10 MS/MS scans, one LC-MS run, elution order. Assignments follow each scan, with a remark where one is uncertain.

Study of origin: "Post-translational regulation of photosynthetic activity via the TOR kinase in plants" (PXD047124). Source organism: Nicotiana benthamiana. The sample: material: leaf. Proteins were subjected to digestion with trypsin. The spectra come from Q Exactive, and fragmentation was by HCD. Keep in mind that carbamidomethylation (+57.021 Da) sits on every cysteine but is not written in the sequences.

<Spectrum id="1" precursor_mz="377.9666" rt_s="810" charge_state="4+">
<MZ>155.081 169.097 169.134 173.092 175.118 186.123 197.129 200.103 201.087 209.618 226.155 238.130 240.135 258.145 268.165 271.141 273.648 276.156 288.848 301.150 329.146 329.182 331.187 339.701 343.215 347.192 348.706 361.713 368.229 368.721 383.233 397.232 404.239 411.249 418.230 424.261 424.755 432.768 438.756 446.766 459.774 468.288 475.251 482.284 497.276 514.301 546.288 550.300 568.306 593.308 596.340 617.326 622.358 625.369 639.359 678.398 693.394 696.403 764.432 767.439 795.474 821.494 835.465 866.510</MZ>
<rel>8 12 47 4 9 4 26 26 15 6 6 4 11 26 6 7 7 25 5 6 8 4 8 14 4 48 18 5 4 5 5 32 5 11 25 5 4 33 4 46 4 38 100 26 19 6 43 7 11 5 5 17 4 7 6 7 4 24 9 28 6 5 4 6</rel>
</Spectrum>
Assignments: 276.156 (y_2 +EK); 347.192 (y_3 +A); 418.230 (y_4 +A); 209.618 (y_4^2); 475.251 (y_5 +G); 238.130 (y_5^2); 546.288 (y_6 +A); 273.648 (y_6^2); 617.326 (y_7 +A); 226.155 (b_2 +KP); 368.229 (b_4 +AA); 497.276 (b_5 +E); 625.369 (b_6 +K); 696.403 (b_7 +A); 348.706 (b_7^2); 397.232 (b_8^2 +P); 446.766 (b_9^2 +V); 482.284 (b_10^2 +A); 258.145 (y_2-H2O); 329.182 (y_3-H2O); 240.135 (b_5-H2O^2); 678.398 (b_7-H2O); 339.701 (b_7-H2O^2); 169.097 (PA internal); 169.134 (PV-CO internal); 173.092 (AE-CO internal); 197.129 (PV internal); 200.103 (AAG internal); 201.087 (AE internal); 268.165 (APV internal); 271.141 (AAGA internal); 329.146 (GAAE internal); 568.306 (PAAEKA internal)
Peptide call: KPAAEKAPVAAGAAEK (confidence 0.99)
Molecular formula: C66H113N19O21 | Precursor error: +1.0 ppm | Neutral mass: 1507.837 Da

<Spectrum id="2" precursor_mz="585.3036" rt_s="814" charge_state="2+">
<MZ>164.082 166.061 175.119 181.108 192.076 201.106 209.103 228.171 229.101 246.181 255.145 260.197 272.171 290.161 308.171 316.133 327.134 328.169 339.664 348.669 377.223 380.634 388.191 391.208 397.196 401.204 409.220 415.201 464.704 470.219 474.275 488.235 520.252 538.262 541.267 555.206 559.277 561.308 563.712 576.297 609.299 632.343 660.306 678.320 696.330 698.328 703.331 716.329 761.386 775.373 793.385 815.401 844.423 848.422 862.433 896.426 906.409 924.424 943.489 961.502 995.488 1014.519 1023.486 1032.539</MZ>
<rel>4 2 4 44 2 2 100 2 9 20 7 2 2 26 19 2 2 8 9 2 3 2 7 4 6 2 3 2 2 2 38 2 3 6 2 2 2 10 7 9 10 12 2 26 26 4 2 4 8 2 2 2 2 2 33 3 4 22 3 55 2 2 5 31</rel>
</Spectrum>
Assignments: 175.119 (y_1 +R); 538.262 (y_4 +SEF); 609.299 (y_5 +A); 696.330 (y_6 +S); 348.669 (y_6^2); 474.275 (b_4); 561.308 (b_5 +S); 632.343 (b_6 +A); 848.422 (b_8 +SE); 995.488 (b_9 +F); 520.252 (y_4-H2O); 678.320 (y_6-H2O); 339.664 (y_6-H2O^2); 1023.486 (y_9-H2O); 576.297 (precursor-H2O^2)
Peptide call: KM(ox)VVSASEFR (confidence 0.60) / KM(ox)VVSAESFR (confidence 0.30)
Neutral mass: 1168.593 Da

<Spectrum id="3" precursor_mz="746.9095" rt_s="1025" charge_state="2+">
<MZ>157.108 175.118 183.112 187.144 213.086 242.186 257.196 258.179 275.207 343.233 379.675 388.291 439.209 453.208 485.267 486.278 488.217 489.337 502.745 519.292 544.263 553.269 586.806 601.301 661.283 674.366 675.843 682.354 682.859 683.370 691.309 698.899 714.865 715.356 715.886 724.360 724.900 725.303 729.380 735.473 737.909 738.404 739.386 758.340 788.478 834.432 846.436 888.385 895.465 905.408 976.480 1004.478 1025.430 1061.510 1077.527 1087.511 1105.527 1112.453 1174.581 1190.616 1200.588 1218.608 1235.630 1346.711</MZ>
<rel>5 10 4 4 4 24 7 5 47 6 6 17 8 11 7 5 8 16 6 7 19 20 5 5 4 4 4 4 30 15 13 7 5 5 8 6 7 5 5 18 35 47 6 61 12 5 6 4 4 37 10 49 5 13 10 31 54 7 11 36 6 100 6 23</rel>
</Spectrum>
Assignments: 275.207 (y_2 +KK); 388.291 (y_3 +L); 489.337 (y_4 +T); 735.473 (y_6 +FV); 758.340 (b_7); 379.675 (b_7^2); 905.408 (b_8 +F); 453.208 (b_8^2); 1004.478 (b_9 +V); 502.745 (b_9^2); 1105.527 (b_10 +T); 553.269 (b_10^2); 1218.608 (b_11 +L); 1346.711 (b_12 +K); 257.196 (y_2-H2O); 258.179 (y_2-NH3); 888.385 (b_8-NH3); 1087.511 (b_10-H2O); 544.263 (b_10-H2O^2); 1200.588 (b_11-H2O); 601.301 (b_11-NH3^2); 976.480 (a_9); 1077.527 (a_10); 1190.616 (a_11); 737.909 (precursor-H2O^2); 738.404 (precursor-NH3^2); 242.186 (LK internal); 343.233 (TLK internal)
Peptide call: RTAAENDFVTLKK (confidence 0.99)
Molecular formula: C65H109N19O21 | Precursor error: -0.1 ppm | Neutral mass: 1491.804 Da

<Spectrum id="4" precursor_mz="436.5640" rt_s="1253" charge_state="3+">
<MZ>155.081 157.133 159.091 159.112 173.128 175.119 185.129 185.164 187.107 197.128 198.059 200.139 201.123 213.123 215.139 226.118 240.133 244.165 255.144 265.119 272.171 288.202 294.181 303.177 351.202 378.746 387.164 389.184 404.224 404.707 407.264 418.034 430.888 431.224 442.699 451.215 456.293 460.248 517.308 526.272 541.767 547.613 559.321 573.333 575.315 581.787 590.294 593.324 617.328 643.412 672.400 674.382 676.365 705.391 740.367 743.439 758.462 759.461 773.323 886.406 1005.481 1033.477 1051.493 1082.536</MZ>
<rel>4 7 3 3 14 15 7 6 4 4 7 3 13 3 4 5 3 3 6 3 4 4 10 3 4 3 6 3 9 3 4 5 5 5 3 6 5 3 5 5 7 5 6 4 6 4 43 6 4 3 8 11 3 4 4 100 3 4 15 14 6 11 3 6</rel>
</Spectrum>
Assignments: 294.181 (y_2 +FK); 407.264 (y_3 +L); 1082.536 (y_9); 541.767 (y_9^2); 590.294 (y_10^2 +P); 451.215 (b_8^2); 581.787 (y_10-NH3^2); 442.699 (b_8-NH3^2); 430.888 (precursor-NH3^3); 431.224 (precursor-NH3^3 isotope)
Peptide call: KPGMTRDDLFK (confidence 0.90)
Molecular formula: C57H94N16O17S | Precursor error: -0.1 ppm | Neutral mass: 1306.670 Da

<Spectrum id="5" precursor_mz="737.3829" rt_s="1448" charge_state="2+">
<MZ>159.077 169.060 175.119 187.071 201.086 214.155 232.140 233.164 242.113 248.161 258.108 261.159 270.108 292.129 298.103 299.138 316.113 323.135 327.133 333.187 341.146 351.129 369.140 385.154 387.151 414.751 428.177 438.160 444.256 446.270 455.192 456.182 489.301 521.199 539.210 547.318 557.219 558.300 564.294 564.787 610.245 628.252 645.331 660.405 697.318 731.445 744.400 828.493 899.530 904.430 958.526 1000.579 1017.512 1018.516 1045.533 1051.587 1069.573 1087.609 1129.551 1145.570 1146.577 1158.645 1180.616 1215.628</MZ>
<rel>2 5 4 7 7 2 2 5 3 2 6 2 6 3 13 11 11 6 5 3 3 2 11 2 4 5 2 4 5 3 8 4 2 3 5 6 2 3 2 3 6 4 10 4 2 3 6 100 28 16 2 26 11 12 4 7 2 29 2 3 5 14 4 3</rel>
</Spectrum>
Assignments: 175.119 (y_1 +R); 232.140 (y_2 +G); 333.187 (y_3 +T); 446.270 (y_4 +L); 547.318 (y_5 +T); 660.405 (y_6 +L); 731.445 (y_7 +A); 828.493 (y_8 +P); 414.751 (y_8^2); 899.530 (y_9 +A); 1000.579 (y_10 +T); 1087.609 (y_11 +S); 1158.645 (y_12 +A); 187.071 (b_2 +EG); 316.113 (b_3 +E); 387.151 (b_4 +A); 169.060 (b_2-H2O); 298.103 (b_3-H2O); 369.140 (b_4-H2O); 557.219 (b_6-H2O); 628.252 (b_7-H2O); 159.077 (a_2); 201.086 (EA internal); 258.108 (GEA internal)
Peptide call: EGEASTAPALTLTGR (confidence 0.99)
Molecular formula: C61H104N18O24 | Precursor error: +2.8 ppm | Neutral mass: 1472.751 Da
Further peaks fit a co-eluting peptide: YYQVCVTNPTAR/2 at m/z 736.35, with 327.133 (b_2); 444.256 (y_4); 455.192 (b_3); 558.300 (y_5); 1017.512 (y_9); 1145.570 (y_10)

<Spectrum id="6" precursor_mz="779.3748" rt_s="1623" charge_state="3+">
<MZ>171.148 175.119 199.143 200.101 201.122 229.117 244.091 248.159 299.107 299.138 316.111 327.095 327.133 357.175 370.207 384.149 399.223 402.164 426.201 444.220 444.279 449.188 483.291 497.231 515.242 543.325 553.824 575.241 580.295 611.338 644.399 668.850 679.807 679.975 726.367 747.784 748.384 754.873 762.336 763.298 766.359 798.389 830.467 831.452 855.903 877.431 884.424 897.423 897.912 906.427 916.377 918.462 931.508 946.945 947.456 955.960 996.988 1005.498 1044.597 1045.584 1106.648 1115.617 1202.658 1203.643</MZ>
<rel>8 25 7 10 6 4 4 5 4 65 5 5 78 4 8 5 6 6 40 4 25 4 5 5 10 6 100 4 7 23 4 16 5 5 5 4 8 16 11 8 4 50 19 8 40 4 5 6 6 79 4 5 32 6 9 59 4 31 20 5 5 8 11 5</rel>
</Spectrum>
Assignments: 175.119 (y_1 +R); 543.325 (y_5); 1106.648 (y_10); 553.824 (y_10^2); 611.338 (y_11^2 +D); 668.850 (y_12^2 +D); 726.367 (y_13^2 +D); 754.873 (y_14^2 +G); 798.389 (y_15^2 +S); 855.903 (y_16^2 +D); 906.427 (y_17^2 +T); 955.960 (y_18^2 +V); 1005.498 (y_19^2 +V); 327.133 (b_2 +YY); 426.201 (b_3 +V); 897.423 (y_17-H2O^2); 897.912 (y_17-NH3^2); 947.456 (y_18-NH3^2); 996.988 (y_19-NH3^2); 299.138 (a_2); 171.148 (VV-CO internal); 199.143 (VV internal); 201.122 (VT internal)
Peptide call: YYVVTDSGDDDPVNPRPGTLR (confidence 0.99)
Molecular formula: C101H154N28O36 | Precursor error: -2.3 ppm | Neutral mass: 2335.103 Da
Further peaks fit a co-eluting peptide: IDQSALTGESLPVTK/2 at m/z 779.92, with 229.117 (b_2); 248.159 (y_2); 357.175 (b_3); 444.279 (y_4); 515.242 (b_5); 644.399 (y_6); 931.508 (y_9); 1044.597 (y_10); 1202.658 (y_12)

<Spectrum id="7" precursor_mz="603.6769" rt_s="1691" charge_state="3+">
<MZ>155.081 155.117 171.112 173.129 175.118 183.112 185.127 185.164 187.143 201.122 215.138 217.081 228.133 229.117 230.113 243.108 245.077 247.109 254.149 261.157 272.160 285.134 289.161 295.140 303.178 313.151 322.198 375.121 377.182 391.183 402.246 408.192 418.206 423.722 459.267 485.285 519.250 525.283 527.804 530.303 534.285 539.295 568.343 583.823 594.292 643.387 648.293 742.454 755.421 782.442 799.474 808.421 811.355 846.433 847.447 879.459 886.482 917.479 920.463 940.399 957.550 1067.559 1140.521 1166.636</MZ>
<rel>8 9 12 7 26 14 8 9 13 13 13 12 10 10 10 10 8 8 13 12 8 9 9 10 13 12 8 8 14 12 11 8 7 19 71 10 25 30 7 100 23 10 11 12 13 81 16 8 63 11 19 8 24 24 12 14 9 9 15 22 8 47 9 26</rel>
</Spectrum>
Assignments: 175.118 (y_1 +R); 402.246 (y_4 +GAV); 459.267 (y_5 +G); 530.303 (y_6 +A); 643.387 (y_7 +I); 322.198 (y_7^2); 742.454 (y_8 +V); 799.474 (y_9 +G); 957.550 (y_11 +GT); 527.804 (y_12^2 +P); 247.109 (b_2 +VM(ox)); 755.421 (b_7); 1067.559 (b_11); 534.285 (b_11^2); 1166.636 (b_12 +V); 583.823 (b_12^2); 782.442 (y_9-NH3); 183.112 (b_2-CH4SO); 525.283 (b_11-H2O^2); 155.081 (PG internal); 171.112 (AV internal); 185.127 (IA internal); 228.133 (GAV internal); 313.151 (PGTG internal)
Peptide call: VM(ox)LRPAAPGTGVIAGGAVR (confidence 0.99)
Molecular formula: C78H137N25O22S | Precursor error: -0.1 ppm | Neutral mass: 1808.009 Da

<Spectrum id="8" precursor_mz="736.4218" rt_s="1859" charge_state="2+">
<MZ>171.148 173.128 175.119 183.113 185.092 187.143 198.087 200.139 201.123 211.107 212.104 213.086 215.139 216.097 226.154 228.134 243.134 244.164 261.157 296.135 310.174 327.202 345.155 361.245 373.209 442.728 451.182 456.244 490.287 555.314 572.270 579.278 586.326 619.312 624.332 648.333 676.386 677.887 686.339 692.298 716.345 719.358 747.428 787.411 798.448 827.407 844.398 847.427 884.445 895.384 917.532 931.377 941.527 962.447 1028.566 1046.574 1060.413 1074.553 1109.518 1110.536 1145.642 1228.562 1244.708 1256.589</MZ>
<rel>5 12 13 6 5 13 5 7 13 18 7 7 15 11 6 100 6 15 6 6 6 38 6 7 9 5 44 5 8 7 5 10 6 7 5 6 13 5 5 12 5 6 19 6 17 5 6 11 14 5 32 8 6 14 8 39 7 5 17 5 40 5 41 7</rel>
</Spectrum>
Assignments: 361.245 (y_3 +LTK); 490.287 (y_4 +E); 676.386 (y_6 +SV); 747.428 (y_7 +A); 917.532 (y_9 +GI); 1046.574 (y_10 +E); 1145.642 (y_11 +V); 1244.708 (y_12 +V); 228.134 (b_2 +VQ); 327.202 (b_3 +V); 555.314 (b_5 +VE); 1028.566 (y_10-H2O); 677.887 (y_13-H2O^2); 211.107 (b_2-NH3); 310.174 (b_3-NH3); 200.139 (a_2); 187.143 (LT-CO internal); 215.139 (LT internal); 243.134 (EL internal); 456.244 (QVVE internal)
Peptide call: VQVVEGIASVELTK (confidence 0.99)
Molecular formula: C65H114N16O22 | Precursor error: -0.2 ppm | Neutral mass: 1470.829 Da

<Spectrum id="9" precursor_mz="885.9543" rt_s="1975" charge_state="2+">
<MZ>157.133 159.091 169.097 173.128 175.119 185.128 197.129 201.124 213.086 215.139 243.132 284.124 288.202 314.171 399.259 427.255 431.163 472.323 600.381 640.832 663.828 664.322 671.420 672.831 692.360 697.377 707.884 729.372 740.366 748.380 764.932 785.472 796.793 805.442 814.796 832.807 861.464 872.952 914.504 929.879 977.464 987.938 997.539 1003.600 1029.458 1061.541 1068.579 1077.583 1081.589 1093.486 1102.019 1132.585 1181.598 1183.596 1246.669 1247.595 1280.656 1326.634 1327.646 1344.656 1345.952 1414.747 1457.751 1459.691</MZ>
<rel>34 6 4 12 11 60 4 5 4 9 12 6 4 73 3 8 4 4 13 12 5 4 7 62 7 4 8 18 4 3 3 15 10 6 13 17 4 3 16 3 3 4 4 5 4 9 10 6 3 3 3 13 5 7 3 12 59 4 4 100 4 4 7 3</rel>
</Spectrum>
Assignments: 175.119 (y_1 +R); 288.202 (y_2 +I); 472.323 (y_4 +AL); 600.381 (y_6 +GA); 671.420 (y_7 +A); 914.504 (y_9 +EN); 1061.541 (y_10 +M(ox)); 1132.585 (y_11 +A); 1247.595 (y_12 +D); 1344.656 (y_13 +P); 672.831 (y_13^2); 1457.751 (y_14 +L); 729.372 (y_14^2); 185.128 (b_2 +AI); 314.171 (b_3 +E); 427.255 (b_4 +L); 997.539 (y_10-CH4SO); 1068.579 (y_11-CH4SO); 1280.656 (y_13-CH4SO); 1326.634 (y_13-H2O); 640.832 (y_13-CH4SO^2); 663.828 (y_13-H2O^2); 664.322 (y_13-NH3^2); 697.377 (y_14-CH4SO^2); 692.360 (b_7-H2O); 157.133 (a_2); 399.259 (a_4); 213.086 (PD internal); 215.139 (IE-CO internal); 243.132 (IE internal); 284.124 (PDA internal); 1327.646 (y_13-H2O isotope)
Peptide call: AIELPDAM(ox)ENAGAALIR (confidence 0.99)
Molecular formula: C75H127N21O26S | Precursor error: -2.3 ppm | Neutral mass: 1769.894 Da

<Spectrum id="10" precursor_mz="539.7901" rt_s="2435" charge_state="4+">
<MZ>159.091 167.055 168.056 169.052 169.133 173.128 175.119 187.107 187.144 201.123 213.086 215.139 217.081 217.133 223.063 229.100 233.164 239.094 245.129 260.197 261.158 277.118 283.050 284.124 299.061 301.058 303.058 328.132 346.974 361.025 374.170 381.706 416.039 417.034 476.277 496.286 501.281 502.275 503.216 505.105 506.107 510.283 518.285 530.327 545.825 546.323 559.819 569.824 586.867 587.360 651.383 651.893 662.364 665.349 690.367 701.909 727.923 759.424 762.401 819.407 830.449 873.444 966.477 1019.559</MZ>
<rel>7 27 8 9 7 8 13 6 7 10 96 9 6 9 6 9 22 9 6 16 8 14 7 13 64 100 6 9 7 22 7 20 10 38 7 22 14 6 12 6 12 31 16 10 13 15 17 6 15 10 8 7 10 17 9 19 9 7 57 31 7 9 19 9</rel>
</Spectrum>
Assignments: 260.197 (y_2 +LK); 518.285 (y_4 +EE); 665.349 (y_5 +F); 762.401 (y_6 +P); 381.706 (y_6^2); 1019.559 (b_10); 510.283 (b_10^2); 559.819 (b_11^2 +V); 501.281 (b_10-H2O^2)
Peptide call: ATNHKPLTGVVFEPFEELK (confidence 0.90)
Molecular formula: C100H154N24O29 | Precursor error: -0.0 ppm | Neutral mass: 2155.131 Da